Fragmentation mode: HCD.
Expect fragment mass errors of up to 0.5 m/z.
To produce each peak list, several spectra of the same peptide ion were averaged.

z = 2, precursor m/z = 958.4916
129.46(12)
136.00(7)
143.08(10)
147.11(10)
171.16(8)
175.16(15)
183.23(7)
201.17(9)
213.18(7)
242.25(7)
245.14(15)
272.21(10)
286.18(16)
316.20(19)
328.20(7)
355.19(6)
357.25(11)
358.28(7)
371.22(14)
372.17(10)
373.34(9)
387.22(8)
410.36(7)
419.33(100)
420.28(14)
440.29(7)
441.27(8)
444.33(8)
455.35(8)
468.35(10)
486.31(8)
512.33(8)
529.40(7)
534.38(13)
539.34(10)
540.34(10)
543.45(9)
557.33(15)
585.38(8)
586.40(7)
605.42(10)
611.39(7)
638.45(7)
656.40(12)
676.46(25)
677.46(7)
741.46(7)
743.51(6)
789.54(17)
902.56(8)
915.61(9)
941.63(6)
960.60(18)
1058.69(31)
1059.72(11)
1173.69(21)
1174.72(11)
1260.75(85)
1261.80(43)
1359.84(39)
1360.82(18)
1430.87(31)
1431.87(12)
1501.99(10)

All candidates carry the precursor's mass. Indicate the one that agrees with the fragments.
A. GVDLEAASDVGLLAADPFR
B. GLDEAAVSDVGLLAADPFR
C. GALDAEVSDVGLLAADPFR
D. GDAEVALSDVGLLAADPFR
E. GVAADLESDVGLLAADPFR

B, i.e. GLDEAAVSDVGLLAADPFR. Matched b and y ions by option: 15 for A, 20 for B, 18 for C, 15 for D and 13 for E.

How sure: secure, 99%
Peak annotations:
a2	143.08
b2	171.16
y1	175.16
b3	286.18
a4	387.22
y3	419.33
y3 13C	420.28
b5-H2O	468.35
b5	486.31
a6	529.40
y4	534.38
b6-H2O	539.34
b6	557.33
y5	605.42
b7-H2O	638.45
b7	656.40
y6	676.46
y6 13C	677.46
b8	743.51
y7	789.54
y8	902.56
y9-H2O	941.63
y10	1058.69
y10 13C	1059.72
y11	1173.69
y11 13C	1174.72
y12	1260.75
y12 13C	1261.80
y13	1359.84
y13 13C	1360.82
y14	1430.87
y14 13C	1431.87
y15	1501.99